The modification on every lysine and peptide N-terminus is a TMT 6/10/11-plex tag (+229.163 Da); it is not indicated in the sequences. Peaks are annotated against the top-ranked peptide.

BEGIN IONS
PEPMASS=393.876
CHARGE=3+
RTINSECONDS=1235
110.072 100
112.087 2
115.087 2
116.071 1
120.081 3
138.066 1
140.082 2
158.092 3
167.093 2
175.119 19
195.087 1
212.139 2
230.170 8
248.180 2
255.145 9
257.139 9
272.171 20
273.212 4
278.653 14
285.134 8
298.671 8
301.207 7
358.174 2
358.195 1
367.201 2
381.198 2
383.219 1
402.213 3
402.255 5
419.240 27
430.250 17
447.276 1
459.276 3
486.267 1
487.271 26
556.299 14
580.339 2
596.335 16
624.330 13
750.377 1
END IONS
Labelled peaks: 175.119 y1; 272.171 y2; 419.240 y3; 556.299 y4; 278.653 y4++; 750.377 y6; 301.207 b1; 430.250 b2; 487.271 b3; 624.330 b4; 381.198 b5++; 158.092 y1-NH3; 255.145 y2-NH3; 402.213 y3-NH3; 273.212 a1; 402.255 a2; 459.276 a3; 596.335 a4; 167.093 internal-GH-CO; 195.087 internal-GH; 257.139 internal-HF-CO; 285.134 internal-HF; 110.072 imm(H); 112.087 imm(R-NH3); 120.081 imm(F); 230.170 intact tag
Shortlist:
- AEGHHFPR	confident, 99%
PTMs: only the fixed ones
Formula: C50[13C]4H79N16[15N]O13
Cleavages seen: 7 of 7
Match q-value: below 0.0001
Protein: N-acyl-aliphatic-L-amino acid amidohydrolase (ACY1, F6R8T8)
Residues: 130-137
Observed mass: 1178.606 Da
Residues the ladder does not order: none

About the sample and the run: The specimen is from Equus caballus. Experimental condition: strain: Warmblood; material: gluteus medius muscle; mixed groups: myofibrillar myopathy and control horses in one TMT10 set; extract: RIPA buffer protein extract, tryptic peptides. Protease: trypsin. Data were collected on Q Exactive HF.